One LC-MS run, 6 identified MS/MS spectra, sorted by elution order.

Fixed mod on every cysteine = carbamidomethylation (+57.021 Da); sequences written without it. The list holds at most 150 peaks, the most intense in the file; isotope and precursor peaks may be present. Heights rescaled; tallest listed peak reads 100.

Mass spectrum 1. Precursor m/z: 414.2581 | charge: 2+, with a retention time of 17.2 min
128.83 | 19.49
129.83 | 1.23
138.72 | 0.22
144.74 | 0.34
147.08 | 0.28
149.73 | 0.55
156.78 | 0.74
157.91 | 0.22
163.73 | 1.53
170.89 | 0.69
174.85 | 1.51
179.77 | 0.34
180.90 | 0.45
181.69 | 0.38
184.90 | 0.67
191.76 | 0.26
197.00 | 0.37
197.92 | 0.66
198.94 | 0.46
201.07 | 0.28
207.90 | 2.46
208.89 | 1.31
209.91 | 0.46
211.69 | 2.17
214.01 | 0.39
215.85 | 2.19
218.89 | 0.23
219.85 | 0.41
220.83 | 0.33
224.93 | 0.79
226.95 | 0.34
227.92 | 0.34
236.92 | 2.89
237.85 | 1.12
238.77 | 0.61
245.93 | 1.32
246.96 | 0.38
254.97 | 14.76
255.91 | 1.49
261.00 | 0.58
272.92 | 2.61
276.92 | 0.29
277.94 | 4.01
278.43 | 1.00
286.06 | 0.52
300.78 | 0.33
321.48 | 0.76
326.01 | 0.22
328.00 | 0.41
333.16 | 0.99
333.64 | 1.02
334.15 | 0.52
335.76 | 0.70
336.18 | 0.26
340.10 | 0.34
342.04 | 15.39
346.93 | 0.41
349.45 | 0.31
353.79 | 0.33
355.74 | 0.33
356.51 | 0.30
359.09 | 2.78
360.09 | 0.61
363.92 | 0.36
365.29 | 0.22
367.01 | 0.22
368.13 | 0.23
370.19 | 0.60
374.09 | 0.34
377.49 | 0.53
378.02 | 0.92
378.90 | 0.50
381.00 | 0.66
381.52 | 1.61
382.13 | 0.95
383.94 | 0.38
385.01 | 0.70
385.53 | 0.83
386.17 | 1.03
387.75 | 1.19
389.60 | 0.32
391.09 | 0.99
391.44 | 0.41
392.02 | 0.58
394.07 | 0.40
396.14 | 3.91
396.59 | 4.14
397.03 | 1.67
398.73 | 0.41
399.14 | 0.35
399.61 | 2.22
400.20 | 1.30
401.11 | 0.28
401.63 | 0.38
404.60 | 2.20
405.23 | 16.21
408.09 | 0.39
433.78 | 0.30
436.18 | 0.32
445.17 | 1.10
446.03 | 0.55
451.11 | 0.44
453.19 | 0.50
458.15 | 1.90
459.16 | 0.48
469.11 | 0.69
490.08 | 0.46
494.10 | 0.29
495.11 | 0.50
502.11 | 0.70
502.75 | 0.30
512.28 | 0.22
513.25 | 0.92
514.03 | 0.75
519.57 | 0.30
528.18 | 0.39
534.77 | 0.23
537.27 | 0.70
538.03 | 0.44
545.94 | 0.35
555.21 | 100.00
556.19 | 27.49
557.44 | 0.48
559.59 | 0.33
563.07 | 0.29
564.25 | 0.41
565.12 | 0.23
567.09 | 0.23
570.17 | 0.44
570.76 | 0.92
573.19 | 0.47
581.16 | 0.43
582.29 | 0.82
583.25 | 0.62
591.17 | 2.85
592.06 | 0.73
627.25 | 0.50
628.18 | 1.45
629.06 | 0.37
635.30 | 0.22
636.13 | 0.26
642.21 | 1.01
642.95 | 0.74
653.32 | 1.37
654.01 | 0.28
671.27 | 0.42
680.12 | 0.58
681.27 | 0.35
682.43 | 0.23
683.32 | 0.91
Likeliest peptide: GSKPVIAR (confident)
Assignments: 359.09: y3, 555.21: y5, 272.92: b3, 254.97: b3-H2O, 405.23: prec-H2O++, 360.09: y3 isotope, 556.19: y5 isotope

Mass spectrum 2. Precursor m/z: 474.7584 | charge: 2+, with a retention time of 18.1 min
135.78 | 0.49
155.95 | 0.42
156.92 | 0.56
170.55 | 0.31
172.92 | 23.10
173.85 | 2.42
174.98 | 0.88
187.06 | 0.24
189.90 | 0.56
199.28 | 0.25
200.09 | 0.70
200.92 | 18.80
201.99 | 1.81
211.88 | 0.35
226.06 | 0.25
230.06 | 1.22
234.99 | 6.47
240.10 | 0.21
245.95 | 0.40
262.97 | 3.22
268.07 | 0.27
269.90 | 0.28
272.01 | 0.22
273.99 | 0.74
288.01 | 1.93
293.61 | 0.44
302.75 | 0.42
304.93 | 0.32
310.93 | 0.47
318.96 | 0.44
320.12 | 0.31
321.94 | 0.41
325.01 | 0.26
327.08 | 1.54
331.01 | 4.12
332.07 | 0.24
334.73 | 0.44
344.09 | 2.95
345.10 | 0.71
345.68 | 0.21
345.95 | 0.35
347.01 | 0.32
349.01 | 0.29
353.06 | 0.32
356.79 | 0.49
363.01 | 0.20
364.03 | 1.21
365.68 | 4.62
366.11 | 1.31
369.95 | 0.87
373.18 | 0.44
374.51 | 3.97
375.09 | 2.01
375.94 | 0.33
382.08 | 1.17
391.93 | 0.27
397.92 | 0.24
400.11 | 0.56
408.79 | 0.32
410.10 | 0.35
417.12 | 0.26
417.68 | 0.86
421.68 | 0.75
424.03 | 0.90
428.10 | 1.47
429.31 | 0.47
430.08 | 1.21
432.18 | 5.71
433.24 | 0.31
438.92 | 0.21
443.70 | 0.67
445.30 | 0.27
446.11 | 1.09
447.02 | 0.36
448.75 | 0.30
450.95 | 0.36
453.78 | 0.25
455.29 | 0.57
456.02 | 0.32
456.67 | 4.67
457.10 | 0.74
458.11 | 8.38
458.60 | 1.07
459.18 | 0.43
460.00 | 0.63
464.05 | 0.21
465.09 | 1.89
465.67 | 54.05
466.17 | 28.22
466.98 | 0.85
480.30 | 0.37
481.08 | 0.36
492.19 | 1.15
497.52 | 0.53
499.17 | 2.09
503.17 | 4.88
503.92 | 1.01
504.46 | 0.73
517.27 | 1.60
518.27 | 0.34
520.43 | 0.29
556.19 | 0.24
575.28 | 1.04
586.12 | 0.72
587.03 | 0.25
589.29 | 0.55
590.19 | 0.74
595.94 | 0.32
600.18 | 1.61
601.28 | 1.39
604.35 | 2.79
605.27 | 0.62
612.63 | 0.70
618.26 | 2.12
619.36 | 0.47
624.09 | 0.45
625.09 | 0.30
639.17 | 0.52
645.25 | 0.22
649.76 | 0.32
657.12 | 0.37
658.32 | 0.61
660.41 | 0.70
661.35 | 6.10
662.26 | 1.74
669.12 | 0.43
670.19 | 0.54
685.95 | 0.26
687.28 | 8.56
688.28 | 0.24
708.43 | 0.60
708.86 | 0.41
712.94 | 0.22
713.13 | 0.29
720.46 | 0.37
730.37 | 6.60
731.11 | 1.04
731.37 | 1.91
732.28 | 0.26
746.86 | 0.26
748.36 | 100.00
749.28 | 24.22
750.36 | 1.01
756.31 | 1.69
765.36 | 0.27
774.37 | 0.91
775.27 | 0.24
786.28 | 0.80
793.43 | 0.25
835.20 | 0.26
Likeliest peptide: TVSGTATGVR (confident)
Assignments: 432.18: y4, 503.17: y5, 604.35: y6, 661.35: y7, 748.36: y8, 200.92: b2, 618.26: b7, 730.37: y8-H2O, 365.68: y8-H2O++, 499.17: b6-H2O, 172.92: a2, 465.67: prec-H2O++, 433.24: y4 isotope, 605.27: y6 isotope, 619.36: b7 isotope, 662.26: y7 isotope, 749.28: y8 isotope

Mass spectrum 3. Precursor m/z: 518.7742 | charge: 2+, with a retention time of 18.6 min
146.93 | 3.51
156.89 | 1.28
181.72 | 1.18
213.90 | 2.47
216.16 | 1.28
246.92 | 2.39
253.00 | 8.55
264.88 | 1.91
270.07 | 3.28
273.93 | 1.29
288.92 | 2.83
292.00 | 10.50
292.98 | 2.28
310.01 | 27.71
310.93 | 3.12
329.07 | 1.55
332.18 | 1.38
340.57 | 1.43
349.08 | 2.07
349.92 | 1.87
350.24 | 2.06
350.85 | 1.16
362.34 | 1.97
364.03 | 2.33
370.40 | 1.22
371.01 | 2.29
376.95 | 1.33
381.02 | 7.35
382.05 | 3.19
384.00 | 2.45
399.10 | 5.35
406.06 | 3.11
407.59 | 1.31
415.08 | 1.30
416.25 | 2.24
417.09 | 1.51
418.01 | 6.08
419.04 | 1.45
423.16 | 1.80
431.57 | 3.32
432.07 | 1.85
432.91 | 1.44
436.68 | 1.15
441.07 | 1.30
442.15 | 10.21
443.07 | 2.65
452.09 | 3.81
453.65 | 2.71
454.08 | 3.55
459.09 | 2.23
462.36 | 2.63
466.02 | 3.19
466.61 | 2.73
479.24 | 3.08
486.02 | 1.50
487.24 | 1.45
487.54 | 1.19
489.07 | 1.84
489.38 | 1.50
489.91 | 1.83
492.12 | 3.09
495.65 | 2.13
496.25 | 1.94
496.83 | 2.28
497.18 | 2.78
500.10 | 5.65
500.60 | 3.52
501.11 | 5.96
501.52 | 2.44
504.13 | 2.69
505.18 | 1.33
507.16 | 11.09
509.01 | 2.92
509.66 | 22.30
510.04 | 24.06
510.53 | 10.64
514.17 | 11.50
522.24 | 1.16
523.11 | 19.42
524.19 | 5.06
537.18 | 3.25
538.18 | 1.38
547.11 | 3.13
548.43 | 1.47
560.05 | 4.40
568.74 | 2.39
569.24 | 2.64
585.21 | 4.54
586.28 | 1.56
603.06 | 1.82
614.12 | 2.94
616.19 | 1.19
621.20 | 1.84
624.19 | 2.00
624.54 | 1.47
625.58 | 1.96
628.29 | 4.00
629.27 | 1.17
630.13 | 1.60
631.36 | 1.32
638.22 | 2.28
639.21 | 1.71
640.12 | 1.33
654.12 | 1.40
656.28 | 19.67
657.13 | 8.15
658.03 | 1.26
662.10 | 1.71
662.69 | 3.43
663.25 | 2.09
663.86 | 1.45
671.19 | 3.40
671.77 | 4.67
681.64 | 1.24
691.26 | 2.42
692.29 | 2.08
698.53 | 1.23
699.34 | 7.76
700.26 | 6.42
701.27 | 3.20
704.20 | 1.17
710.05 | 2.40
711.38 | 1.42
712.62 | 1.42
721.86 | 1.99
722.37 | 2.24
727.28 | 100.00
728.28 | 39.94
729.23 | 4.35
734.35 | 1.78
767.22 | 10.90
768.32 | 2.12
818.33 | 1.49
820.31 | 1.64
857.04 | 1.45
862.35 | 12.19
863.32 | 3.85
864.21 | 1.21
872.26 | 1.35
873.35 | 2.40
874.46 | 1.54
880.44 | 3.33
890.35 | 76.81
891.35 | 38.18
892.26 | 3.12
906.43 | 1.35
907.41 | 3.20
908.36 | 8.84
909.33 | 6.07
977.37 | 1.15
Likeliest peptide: IREDAAAYK (confident)
Assignments: 146.93: y1, 310.01: y2, 452.09: y4, 523.11: y5, 767.22: y7, 270.07: b2, 399.10: b3, 514.17: b4, 585.21: b5, 656.28: b6, 727.28: b7, 890.35: b8, 292.00: y2-H2O, 253.00: b2-NH3, 497.18: b4-NH3, 873.35: b8-NH3, 862.35: a8, 509.66: prec-H2O++, 524.19: y5 isotope, 586.28: b5 isotope, 657.13: b6 isotope, 728.28: b7 isotope, 768.32: y7 isotope, 874.46: b8-NH3 isotope, 891.35: b8 isotope

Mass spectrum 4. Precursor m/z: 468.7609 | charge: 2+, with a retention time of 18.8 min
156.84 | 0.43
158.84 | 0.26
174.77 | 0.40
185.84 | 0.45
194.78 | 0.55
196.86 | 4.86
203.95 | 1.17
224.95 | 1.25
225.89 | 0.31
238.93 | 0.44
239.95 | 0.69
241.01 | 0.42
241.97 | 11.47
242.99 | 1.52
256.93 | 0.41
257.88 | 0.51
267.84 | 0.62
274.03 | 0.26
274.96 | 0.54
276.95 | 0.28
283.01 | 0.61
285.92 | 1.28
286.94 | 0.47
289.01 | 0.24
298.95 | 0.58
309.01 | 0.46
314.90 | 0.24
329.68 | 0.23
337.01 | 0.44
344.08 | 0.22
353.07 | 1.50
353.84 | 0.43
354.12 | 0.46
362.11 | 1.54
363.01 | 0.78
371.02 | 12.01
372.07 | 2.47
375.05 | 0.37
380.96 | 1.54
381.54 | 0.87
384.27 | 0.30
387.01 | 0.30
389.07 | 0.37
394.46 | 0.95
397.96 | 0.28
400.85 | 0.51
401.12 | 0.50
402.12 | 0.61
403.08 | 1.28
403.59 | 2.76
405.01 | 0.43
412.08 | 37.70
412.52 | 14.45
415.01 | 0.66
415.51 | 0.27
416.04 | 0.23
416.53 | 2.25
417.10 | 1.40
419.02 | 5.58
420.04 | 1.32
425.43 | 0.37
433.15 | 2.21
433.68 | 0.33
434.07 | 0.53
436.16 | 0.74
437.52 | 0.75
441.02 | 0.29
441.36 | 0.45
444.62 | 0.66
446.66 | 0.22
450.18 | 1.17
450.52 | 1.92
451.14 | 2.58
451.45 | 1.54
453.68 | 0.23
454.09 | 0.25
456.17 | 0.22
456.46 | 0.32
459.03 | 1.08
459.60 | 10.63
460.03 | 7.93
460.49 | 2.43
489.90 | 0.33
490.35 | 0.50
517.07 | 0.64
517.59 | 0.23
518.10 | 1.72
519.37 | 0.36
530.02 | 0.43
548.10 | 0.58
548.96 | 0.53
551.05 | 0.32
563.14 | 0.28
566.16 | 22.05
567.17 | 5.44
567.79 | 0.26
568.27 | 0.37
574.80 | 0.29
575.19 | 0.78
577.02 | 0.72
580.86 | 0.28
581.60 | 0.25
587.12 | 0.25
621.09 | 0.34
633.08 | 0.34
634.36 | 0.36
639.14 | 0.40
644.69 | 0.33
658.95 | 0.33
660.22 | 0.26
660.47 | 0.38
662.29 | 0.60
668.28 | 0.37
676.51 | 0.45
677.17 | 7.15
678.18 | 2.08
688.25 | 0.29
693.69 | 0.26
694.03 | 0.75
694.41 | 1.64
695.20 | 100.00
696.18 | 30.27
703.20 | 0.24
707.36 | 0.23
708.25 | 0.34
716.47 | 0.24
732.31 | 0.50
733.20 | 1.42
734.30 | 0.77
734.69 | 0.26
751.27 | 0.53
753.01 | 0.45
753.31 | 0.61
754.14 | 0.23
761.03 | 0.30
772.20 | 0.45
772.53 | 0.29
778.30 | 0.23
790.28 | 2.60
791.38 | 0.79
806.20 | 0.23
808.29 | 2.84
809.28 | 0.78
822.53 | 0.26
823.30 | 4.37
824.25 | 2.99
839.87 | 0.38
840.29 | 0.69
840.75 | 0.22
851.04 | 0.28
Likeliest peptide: IKEFGSAGK (confident)
Assignments: 419.02: y5, 566.16: y6, 695.20: y7, 823.30: y8, 412.08: y8++, 241.97: b2, 371.02: b3, 790.28: b8, 677.17: y7-H2O, 459.60: prec-H2O++, 372.07: b3 isotope, 420.04: y5 isotope, 567.17: y6 isotope, 696.18: y7 isotope, 791.38: b8 isotope, 824.25: y8 isotope

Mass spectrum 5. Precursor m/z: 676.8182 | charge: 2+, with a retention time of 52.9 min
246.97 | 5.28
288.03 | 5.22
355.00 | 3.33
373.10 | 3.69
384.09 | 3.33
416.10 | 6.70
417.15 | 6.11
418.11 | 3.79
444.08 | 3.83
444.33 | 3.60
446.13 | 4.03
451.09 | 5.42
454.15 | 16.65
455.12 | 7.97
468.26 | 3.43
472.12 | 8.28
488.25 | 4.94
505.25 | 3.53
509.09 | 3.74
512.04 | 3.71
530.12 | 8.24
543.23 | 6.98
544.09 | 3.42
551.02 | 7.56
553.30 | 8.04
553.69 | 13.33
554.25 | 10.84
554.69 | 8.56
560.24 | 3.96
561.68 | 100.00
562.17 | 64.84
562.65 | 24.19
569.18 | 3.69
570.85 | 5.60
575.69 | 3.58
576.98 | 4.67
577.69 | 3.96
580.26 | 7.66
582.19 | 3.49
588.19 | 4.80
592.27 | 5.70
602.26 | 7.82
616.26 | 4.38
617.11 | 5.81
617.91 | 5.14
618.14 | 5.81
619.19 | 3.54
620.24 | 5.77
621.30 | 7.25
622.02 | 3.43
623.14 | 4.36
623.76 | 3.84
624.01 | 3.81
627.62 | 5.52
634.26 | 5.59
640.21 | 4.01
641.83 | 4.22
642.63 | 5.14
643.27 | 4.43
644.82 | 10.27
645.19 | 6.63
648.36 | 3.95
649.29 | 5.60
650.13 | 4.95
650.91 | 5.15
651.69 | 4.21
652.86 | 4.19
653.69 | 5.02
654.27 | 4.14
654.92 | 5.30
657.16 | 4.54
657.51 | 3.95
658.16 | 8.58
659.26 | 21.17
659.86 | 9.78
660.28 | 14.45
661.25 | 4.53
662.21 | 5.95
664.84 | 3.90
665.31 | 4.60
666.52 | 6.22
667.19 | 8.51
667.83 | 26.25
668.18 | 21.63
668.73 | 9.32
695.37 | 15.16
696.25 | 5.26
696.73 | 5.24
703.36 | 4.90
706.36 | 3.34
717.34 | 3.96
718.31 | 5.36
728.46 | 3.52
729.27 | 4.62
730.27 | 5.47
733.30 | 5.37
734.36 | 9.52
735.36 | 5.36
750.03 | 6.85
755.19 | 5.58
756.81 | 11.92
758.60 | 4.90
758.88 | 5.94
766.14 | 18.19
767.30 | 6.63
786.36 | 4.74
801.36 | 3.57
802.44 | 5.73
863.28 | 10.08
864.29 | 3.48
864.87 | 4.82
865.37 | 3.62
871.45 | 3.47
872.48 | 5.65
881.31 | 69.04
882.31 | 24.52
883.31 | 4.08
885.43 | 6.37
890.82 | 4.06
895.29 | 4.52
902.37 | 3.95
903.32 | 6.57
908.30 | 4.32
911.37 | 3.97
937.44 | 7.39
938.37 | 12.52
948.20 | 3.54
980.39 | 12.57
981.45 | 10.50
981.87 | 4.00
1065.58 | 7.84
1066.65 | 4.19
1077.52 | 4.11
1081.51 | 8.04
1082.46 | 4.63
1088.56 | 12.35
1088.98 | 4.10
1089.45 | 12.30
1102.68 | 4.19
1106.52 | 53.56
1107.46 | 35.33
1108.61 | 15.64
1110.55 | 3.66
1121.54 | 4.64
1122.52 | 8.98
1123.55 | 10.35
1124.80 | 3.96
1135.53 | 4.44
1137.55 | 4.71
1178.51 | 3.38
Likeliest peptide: GDVTVDADEYIR (confident)
Assignments: 288.03: y2, 580.26: y4, 695.37: y5, 766.14: y6, 881.31: y7, 980.39: y8, 1081.51: y9, 373.10: b4, 472.12: b5, 658.16: b7, 902.37: b9, 1178.51: b11, 562.17: y4-H2O, 863.28: y7-H2O, 454.15: b5-H2O, 569.18: b6-H2O, 640.21: b7-H2O, 667.83: prec-H2O++, 696.25: y5 isotope, 767.30: y6 isotope, 882.31: y7 isotope, 1082.46: y9 isotope

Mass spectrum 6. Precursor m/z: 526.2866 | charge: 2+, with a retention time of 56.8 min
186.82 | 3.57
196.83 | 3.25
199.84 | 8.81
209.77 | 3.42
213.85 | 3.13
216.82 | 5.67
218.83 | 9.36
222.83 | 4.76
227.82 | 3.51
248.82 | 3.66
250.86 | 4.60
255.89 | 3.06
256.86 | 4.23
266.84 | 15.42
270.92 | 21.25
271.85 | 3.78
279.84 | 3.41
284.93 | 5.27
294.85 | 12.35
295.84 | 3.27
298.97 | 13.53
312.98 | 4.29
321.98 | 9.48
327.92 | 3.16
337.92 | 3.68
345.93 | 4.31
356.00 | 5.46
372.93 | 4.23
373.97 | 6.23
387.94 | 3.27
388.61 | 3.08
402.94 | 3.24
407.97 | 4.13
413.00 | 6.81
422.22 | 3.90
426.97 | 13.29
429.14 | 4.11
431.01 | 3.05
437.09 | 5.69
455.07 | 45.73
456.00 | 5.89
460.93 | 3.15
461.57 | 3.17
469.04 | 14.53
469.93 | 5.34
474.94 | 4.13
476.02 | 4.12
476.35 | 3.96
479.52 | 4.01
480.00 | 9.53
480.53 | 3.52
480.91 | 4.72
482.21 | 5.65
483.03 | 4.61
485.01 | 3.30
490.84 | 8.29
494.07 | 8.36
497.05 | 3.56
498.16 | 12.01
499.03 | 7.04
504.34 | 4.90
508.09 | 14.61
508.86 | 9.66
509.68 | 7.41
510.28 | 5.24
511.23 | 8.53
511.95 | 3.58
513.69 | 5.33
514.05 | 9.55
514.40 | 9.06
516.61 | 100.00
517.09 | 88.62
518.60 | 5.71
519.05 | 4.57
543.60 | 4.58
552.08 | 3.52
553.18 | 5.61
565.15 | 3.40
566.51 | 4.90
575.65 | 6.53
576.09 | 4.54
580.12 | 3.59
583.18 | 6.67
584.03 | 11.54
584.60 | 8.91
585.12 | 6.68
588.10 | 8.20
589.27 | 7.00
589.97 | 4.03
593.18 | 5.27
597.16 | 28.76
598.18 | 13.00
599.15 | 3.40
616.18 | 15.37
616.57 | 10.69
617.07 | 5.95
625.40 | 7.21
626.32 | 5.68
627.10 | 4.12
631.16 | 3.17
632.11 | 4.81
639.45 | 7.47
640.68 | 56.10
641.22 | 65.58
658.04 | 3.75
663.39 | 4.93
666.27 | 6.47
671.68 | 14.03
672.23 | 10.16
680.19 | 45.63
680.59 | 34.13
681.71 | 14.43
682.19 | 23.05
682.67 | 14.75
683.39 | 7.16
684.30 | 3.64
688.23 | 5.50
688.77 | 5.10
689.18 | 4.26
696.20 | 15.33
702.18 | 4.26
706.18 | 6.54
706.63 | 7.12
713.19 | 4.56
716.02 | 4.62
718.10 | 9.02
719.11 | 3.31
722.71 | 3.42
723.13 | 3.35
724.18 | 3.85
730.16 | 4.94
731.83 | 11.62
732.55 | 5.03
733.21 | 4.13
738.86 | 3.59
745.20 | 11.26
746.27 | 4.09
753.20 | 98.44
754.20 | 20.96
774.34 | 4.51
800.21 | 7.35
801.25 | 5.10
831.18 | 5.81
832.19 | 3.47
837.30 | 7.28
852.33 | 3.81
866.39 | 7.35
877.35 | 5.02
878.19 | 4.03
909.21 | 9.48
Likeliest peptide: AAGVGVQFFR (confident)
Assignments: 321.98: y2, 469.04: y3, 597.16: y4, 696.20: y5, 753.20: y6, 852.33: y7, 909.21: y8, 490.84: y9++, 199.84: b3, 298.97: b4, 356.00: b5, 455.07: b6, 583.18: b7, 730.16: b8, 877.35: b9, 437.09: b6-H2O, 565.15: b7-H2O, 713.19: b8-NH3, 270.92: a4, 517.09: prec-H2O++, 456.00: b6 isotope, 469.93: y3 isotope, 598.18: y4 isotope, 754.20: y6 isotope

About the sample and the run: Species sampled: Rhizobium cf. leguminosarum. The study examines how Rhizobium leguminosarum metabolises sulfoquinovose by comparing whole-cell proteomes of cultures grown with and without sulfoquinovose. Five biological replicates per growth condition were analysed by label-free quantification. Recorded for this sample: material: whole cell lysate; treatment: sulfoquinovose. The protease used was trypsin. The mass spectrometer used was LTQ Orbitrap Elite, with CID as the fragmentation method. Fragment masses are of low resolution, good to about 0.5 m/z.